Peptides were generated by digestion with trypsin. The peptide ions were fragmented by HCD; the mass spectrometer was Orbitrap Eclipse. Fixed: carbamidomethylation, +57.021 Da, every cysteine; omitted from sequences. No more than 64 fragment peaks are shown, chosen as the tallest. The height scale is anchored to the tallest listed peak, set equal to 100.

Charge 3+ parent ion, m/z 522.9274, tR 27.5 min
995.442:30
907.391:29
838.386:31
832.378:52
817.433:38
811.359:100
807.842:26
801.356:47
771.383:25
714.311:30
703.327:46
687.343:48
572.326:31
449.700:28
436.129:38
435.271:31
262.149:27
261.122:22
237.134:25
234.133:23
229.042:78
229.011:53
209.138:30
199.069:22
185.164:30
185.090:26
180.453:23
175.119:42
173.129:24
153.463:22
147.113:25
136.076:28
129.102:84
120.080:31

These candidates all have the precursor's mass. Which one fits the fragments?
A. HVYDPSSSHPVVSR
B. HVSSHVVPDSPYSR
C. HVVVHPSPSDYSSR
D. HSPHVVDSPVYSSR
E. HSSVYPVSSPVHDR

Chosen: C (HVVVHPSPSDYSSR). Matched b and y fragment ions: 3 for A, 3 for B, 9 for C, 2 for D and 1 for E.

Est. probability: 99%
Peak identities: 136.076 = Y immonium, 175.119 = y1, 209.138 = a2, 237.134 = b2, 262.149 = y2, 435.271 = b4, 449.700 = y8(2+), 572.326 = b5, 714.311 = y6, 811.359 = y7, 995.442 = y9